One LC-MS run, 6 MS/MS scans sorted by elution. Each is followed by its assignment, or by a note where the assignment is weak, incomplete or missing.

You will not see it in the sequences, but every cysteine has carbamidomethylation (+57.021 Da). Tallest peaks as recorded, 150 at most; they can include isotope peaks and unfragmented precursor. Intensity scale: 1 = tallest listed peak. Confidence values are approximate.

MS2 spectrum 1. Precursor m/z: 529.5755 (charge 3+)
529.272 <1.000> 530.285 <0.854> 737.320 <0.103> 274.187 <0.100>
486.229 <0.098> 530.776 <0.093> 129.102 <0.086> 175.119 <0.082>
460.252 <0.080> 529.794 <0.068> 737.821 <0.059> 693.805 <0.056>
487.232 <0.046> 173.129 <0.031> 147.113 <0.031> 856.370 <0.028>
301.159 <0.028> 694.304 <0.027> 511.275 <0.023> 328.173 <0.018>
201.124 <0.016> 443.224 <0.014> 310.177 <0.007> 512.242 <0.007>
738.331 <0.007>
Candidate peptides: {"LSSDEAKDESSQYK": "90%"}
Calculated mass: 1585.7108 Da | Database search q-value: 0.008
Assigned peaks: 129.102 -> y1-H2O, 147.113 -> y1, 173.129 -> a2, 201.124 -> b2, 310.177 -> y2, 693.805 -> y12²⁺, 694.304 -> y12²⁺ isotope, 737.320 -> y13²⁺, 737.821 -> y13²⁺ isotope, 856.370 -> y7

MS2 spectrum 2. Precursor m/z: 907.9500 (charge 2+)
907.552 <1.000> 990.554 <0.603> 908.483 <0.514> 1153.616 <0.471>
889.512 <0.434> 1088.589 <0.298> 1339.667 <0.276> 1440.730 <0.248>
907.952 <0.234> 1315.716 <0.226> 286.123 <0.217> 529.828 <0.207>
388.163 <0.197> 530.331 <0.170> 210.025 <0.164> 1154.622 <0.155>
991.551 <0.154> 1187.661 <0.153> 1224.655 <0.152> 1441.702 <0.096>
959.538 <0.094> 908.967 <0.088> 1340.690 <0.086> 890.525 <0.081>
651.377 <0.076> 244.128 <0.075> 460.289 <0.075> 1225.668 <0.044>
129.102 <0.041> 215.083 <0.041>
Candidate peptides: {"MTAATDAYTGTTGILATR": "90%"}
Calculated mass: 1813.8880 Da | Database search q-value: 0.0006
Assigned peaks: 215.083 -> b2-H2O, 244.128 -> TAA internal, 286.123 -> b3-H2O, 460.289 -> y4, 889.512 -> y9, 907.952 -> precursor²⁺, 990.554 -> y10, 991.551 -> y10 isotope, 1153.616 -> y11, 1154.622 -> y11 isotope, 1224.655 -> y12, 1225.668 -> y12 isotope, 1339.667 -> y13, 1440.730 -> y14

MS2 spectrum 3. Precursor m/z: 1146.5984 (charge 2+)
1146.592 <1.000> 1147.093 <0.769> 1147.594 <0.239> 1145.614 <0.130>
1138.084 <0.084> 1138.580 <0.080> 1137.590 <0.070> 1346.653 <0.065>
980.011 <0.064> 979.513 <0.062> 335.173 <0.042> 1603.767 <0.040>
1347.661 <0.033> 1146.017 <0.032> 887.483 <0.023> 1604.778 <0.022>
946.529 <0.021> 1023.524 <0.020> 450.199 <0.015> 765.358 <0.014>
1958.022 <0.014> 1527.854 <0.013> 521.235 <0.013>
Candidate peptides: {"VFSINKGSIPVRNDMLADMGK": "90%"}
Calculated mass: 2291.1766 Da | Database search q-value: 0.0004
Assigned peaks: 335.173 -> y3, 450.199 -> y4, 521.235 -> y5, 765.358 -> y7, 946.529 -> b9, 979.513 -> b18²⁺, 980.011 -> b18²⁺ isotope, 1023.524 -> y19²⁺, 1137.590 -> precursor-H2O²⁺, 1138.084 -> precursor-H2O²⁺ isotope, 1138.580 -> precursor-H2O²⁺ 2nd isotope, 1146.592 -> precursor²⁺, 1147.093 -> precursor²⁺ isotope, 1147.594 -> precursor²⁺ 2nd isotope, 1346.653 -> y12, 1347.661 -> y12 isotope, 1603.767 -> y15, 1604.778 -> y15 isotope, 1958.022 -> b18

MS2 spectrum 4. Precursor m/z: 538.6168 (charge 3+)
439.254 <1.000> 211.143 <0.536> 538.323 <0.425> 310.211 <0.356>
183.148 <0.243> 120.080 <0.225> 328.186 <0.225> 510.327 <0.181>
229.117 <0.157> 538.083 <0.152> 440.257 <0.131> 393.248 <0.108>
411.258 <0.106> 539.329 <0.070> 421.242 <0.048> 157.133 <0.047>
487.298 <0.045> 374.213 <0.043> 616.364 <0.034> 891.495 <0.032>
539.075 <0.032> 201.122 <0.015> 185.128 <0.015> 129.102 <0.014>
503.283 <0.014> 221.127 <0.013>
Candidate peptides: {"VELPHDAAFFIAQR": "90%"}
Calculated mass: 1612.8362 Da | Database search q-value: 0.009
Assigned peaks: 120.080 -> F immonium, 157.133 -> IA-CO internal, 183.148 -> LP-CO internal, 185.128 -> IA internal, 201.122 -> a2, 211.143 -> LP internal, 229.117 -> b2, 374.213 -> y3, 411.258 -> a4, 421.242 -> b4-H2O, 439.254 -> b4, 440.257 -> b4 isotope, 487.298 -> y4

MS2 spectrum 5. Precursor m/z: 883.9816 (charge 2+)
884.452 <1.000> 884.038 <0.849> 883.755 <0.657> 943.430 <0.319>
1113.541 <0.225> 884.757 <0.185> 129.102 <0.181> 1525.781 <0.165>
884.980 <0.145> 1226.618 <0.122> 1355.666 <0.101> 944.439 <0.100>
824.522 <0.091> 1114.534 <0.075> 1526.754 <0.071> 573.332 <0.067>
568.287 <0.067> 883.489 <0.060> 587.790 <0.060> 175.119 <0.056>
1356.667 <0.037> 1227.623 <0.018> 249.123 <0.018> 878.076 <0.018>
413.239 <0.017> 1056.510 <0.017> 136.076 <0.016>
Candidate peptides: {"KIGLELGLPYDMVYR": "50%", "KLGLELGLPYDMVYR": "50%"}
The I/L forms fit the peaks equally well.
Assigned peaks under the best match: 136.076 -> Y immonium, 175.119 -> y1, 413.239 -> IGLE internal, 568.287 -> y4, 824.522 -> b8, 943.430 -> y7, 944.439 -> y7 isotope, 1056.510 -> y8, 1113.541 -> y9, 1226.618 -> y10, 1227.623 -> y10 isotope, 1355.666 -> y11, 1356.667 -> y11 isotope, 1525.781 -> y13

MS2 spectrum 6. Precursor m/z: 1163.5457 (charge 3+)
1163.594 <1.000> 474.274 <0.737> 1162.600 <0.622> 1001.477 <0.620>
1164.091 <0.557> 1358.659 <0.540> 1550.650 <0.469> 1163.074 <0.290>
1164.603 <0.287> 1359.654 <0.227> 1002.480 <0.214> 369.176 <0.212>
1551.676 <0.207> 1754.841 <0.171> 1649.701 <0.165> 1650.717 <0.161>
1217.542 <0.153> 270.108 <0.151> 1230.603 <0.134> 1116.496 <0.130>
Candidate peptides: {"VINDVSEMDKVQPGDVLVSDMTDPDWEPVMK": "90%"}
Calculated mass: 3487.6197 Da | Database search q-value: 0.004
Assigned peaks: 270.108 -> PGD internal, 369.176 -> PGDV internal, 474.274 -> y4, 1001.477 -> y8, 1002.480 -> y8 isotope, 1116.496 -> y9, 1217.542 -> y10, 1230.603 -> b11, 1358.659 -> b12, 1359.654 -> b12 isotope, 1550.650 -> y13, 1649.701 -> y14, 1650.717 -> y14 isotope

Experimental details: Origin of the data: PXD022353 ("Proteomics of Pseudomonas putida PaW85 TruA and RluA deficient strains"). The sample was prepared from Pseudomonas putida KT2440. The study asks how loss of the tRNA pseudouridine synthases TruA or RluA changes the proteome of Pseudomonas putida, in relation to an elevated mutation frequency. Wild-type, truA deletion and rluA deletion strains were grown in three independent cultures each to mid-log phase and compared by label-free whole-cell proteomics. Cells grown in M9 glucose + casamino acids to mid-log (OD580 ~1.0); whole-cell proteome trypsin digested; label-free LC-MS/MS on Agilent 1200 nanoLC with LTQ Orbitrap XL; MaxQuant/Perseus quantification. The sample: strain: PaW85 (KT2440 isogenic); material: whole cells; genotype: wild type; medium: M9 glucose + casamino acids; time: mid-log phase. Peptides were produced with trypsin as the protease. Measured on LTQ Orbitrap XL.